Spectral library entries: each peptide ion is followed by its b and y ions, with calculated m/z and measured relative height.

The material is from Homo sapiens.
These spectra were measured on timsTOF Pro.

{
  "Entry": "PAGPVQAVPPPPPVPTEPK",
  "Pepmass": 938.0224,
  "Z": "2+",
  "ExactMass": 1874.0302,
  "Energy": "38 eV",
  "peaks": {"720.404": [100, "b(8)"],"422.240": [65, "b(5)"],"817.457": [48, "b(9)"],"550.298": [41, "b(6)"],"571.309": [38, "y(5)"],"1058.588": [30, "y(10)"],"621.336": [22, "b(7)"],"1155.641": [22, "y(11)"],"1254.709": [19, "y(12)"],"961.535": [18, "y(9)"],"1325.746": [17, "y(13)"],"1304.736": [12, "b(14)"]}
}

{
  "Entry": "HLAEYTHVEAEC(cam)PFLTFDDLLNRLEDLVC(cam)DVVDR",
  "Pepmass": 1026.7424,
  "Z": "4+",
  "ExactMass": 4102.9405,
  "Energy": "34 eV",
  "peaks": {"640.799": [100, "b(11)^2+"],"426.704": [93, "b(7)^2+"],"540.759": [78, "b(9)^2+"],"576.278": [76, "b(10)^2+"],"251.150": [71, "b(2)"],"1023.475": [66, "b(17)^2+"],"488.283": [65, "y(4)"],"951.468": [65, "b(8)"],"1280.591": [55, "b(11)"],"476.238": [51, "b(8)^2+"],"603.310": [50, "y(5)"],"852.400": [50, "b(7)"],"1210.610": [47, "y(20)^2+"],"899.417": [45, "b(15)^2+"],"1103.544": [45, "y(18)^2+"],"1030.010": [42, "y(17)^2+"],"1090.520": [40, "y(9)"],"715.341": [40, "b(6)"],"389.214": [40, "y(3)"],"842.875": [38, "b(14)^2+"],"720.814": [36, "b(12)^2+"],"949.941": [33, "b(16)^2+"],"769.341": [32, "b(13)^2+"],"914.983": [31, "y(15)^2+"],"1219.562": [30, "y(10)"],"763.340": [30, "y(6)"],"972.496": [27, "y(16)^2+"],"451.230": [26, "b(4)"],"975.493": [20, "y(8)"],"1080.511": [19, "b(9)"],"862.409": [16, "y(7)"],"1154.068": [15, "y(19)^2+"],"1440.621": [10, "b(12)"],"1332.671": [9, "y(22)^2+"]}
}

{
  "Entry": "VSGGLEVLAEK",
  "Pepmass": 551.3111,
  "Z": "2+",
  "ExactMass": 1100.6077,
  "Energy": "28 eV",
  "peaks": {"1002.547": [100, "y(10)"],"414.235": [82, "b(5)"],"559.345": [66, "y(5)"],"915.515": [60, "y(9)"],"347.193": [59, "y(3)"],"543.277": [56, "b(6)"],"276.155": [42, "y(2)"],"826.467": [41, "b(9)"],"688.388": [41, "y(6)"],"858.493": [41, "y(8)"],"642.346": [32, "b(7)"],"301.151": [31, "b(4)"],"460.277": [31, "y(4)"],"801.472": [25, "y(7)"],"955.509": [12, "b(10)"]}
}

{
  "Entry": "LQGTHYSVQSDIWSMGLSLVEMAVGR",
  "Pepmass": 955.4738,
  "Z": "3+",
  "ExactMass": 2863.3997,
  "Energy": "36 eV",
  "peaks": {"867.401": [100, "b(15)^2+"],"608.783": [95, "b(11)^2+"],"662.329": [73, "y(6)"],"665.325": [72, "b(12)^2+"],"758.365": [72, "b(13)^2+"],"952.454": [71, "b(17)^2+"],"1052.512": [68, "b(19)^2+"],"801.881": [67, "b(14)^2+"],"995.970": [66, "b(18)^2+"],"402.246": [65, "y(4)"],"1102.046": [60, "b(20)^2+"],"533.286": [55, "y(5)"],"895.912": [49, "b(16)^2+"],"1216.559": [48, "b(11)"],"675.349": [45, "y(13)^2+"],"761.397": [43, "y(7)"],"961.514": [40, "y(9)"],"1131.619": [33, "y(11)"],"874.482": [31, "y(8)"],"1329.643": [31, "b(12)"],"1101.532": [26, "b(10)"],"1262.660": [15, "y(12)"]}
}

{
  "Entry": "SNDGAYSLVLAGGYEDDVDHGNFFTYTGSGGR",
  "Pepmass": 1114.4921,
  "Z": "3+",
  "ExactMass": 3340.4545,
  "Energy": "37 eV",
  "peaks": {"1091.537": [100, "b(11)"],"1218.030": [73, "y(23)^2+"],"608.231": [70, "b(6)"],"798.374": [61, "y(8)"],"1368.643": [49, "b(14)"],"1148.558": [48, "b(12)"],"1125.970": [43, "y(21)^2+"],"758.334": [43, "y(14)^2+"],"1020.500": [43, "b(10)"],"534.263": [42, "y(6)"],"808.347": [35, "b(8)"],"907.416": [33, "b(9)"],"987.417": [19, "y(18)^2+"]}
}

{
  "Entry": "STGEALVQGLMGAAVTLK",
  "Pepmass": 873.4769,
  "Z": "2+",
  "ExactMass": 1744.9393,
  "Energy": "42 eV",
  "peaks": {"659.409": [100, "y(7)"],"361.245": [71, "y(3)"],"786.399": [48, "b(8)"],"1187.682": [46, "y(12)"],"960.555": [45, "y(10)"],"956.505": [42, "b(10)"],"531.350": [34, "y(5)"],"446.188": [32, "b(5)"],"790.449": [27, "y(8)"],"559.272": [26, "b(6)"],"658.341": [25, "b(7)"],"375.151": [23, "b(4)"],"903.533": [23, "y(9)"],"1088.613": [15, "y(11)"]}
}

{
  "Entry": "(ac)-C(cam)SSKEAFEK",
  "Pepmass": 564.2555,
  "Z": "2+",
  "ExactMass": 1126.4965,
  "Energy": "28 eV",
  "peaks": {"751.398": [100, "y(6)"],"276.155": [98, "y(2)"],"505.208": [87, "b(4)"],"290.081": [82, "b(2)"],"377.113": [77, "b(3)"]}
}

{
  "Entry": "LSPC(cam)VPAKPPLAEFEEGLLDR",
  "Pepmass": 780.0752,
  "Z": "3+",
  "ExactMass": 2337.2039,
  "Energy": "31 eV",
  "peaks": {"941.009": [100, "y(17)^2+"],"911.956": [89, "b(17)^2+"],"1178.569": [67, "y(10)"],"557.275": [64, "b(5)"],"1021.025": [62, "y(18)^2+"],"554.269": [59, "y(9)^2+"],"831.421": [50, "y(7)"],"1069.551": [46, "y(19)^2+"],"702.378": [39, "y(6)"],"458.207": [38, "b(4)"],"573.336": [37, "y(5)"],"743.383": [22, "y(13)^2+"],"891.475": [16, "y(16)^2+"],"1107.532": [9, "y(9)"]}
}

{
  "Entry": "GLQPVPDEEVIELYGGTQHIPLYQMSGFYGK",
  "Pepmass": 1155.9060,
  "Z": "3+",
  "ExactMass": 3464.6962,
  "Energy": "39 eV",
  "peaks": {"1306.652": [100, "b(12)"],"1380.173": [90, "y(24)^2+"],"495.293": [89, "b(5)"],"1290.619": [46, "y(11)"],"965.457": [40, "b(9)"]}
}

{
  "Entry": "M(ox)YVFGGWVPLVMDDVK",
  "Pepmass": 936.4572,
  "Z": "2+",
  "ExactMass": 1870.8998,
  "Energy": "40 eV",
  "peaks": {"916.481": [100, "y(8)"],"671.286": [65, "b(6)"],"476.235": [64, "y(4)"],"557.243": [60, "b(4)"],"614.264": [48, "b(5)"],"410.174": [45, "b(3)"],"706.344": [38, "y(6)"],"1015.549": [38, "y(9)"],"956.433": [36, "b(8)"],"819.428": [36, "y(7)"],"1462.740": [36, "y(13)"],"1258.650": [35, "y(11)"],"311.106": [32, "b(2)"],"857.365": [25, "b(7)"],"607.276": [20, "y(5)"],"1315.672": [6, "y(12)"]}
}

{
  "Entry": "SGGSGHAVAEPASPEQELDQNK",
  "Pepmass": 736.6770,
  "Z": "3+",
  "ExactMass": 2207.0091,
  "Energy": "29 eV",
  "peaks": {"550.765": [100, "y(9)^2+"],"373.688": [89, "y(6)^2+"],"511.239": [86, "b(12)^2+"],"678.326": [76, "y(12)^2+"],"796.353": [74, "b(17)^2+"],"389.214": [70, "y(3)"],"778.365": [67, "y(14)^2+"],"910.408": [65, "b(19)^2+"],"667.802": [64, "b(15)^2+"],"475.720": [61, "b(11)^2+"],"1355.644": [59, "y(12)"],"554.755": [57, "b(13)^2+"],"594.281": [52, "y(10)^2+"],"1003.469": [49, "y(8)"],"1187.554": [48, "y(10)"],"1021.470": [46, "b(12)"],"724.337": [45, "b(9)"],"874.427": [42, "y(7)"],"653.300": [39, "b(8)"],"1462.656": [39, "b(16)"],"974.438": [38, "b(20)^2+"],"1100.522": [33, "y(9)"],"853.380": [28, "b(10)"],"1108.502": [27, "b(13)"]}
}

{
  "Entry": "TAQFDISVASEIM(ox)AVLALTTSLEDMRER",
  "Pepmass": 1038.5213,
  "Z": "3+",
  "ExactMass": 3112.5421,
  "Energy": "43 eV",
  "peaks": {"448.219": [100, "b(4)"],"1126.567": [42, "y(20)^2+"],"676.330": [33, "b(6)"],"763.362": [33, "b(7)"],"862.430": [30, "b(8)"],"1176.101": [29, "y(21)^2+"],"1219.617": [29, "y(22)^2+"],"563.246": [25, "b(5)"],"933.468": [12, "b(9)"]}
}

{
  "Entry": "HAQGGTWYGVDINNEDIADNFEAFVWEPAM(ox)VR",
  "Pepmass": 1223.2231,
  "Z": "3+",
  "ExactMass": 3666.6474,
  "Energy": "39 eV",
  "peaks": {"589.313": [100, "y(5)"],"1028.953": [73, "b(19)^2+"],"718.355": [71, "y(6)"],"492.260": [64, "y(4)"],"274.187": [58, "y(2)"],"879.379": [58, "b(16)^2+"],"749.363": [51, "y(12)^2+"],"935.921": [49, "b(17)^2+"],"738.332": [48, "b(7)"],"958.417": [43, "b(9)"],"421.223": [42, "y(3)"],"904.435": [41, "y(7)"],"1333.083": [39, "b(24)^2+"],"955.959": [37, "y(16)^2+"],"1003.503": [36, "y(8)"],"1475.657": [34, "b(26)^2+"],"552.253": [33, "b(6)"],"821.866": [33, "b(15)^2+"],"1259.549": [30, "b(23)^2+"],"1224.030": [28, "b(22)^2+"],"1540.178": [26, "b(27)^2+"],"1159.509": [24, "b(21)^2+"],"1057.485": [21, "b(10)"],"1382.617": [20, "b(25)^2+"],"1150.571": [14, "y(9)"],"901.395": [10, "b(8)"]}
}

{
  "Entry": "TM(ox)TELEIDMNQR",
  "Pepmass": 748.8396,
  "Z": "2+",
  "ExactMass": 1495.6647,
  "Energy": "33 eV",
  "peaks": {"1248.589": [100, "y(10)"],"776.372": [66, "y(6)"],"417.220": [54, "y(3)"],"592.265": [50, "b(5)"],"721.307": [47, "b(6)"],"1018.499": [43, "y(8)"],"663.288": [40, "y(5)"],"548.261": [30, "y(4)"],"949.418": [30, "b(8)"],"1080.459": [26, "b(9)"],"249.090": [24, "b(2)"],"479.181": [24, "b(4)"],"350.138": [22, "b(3)"],"905.415": [22, "y(7)"],"834.391": [18, "b(7)"],"1147.541": [4, "y(9)"]}
}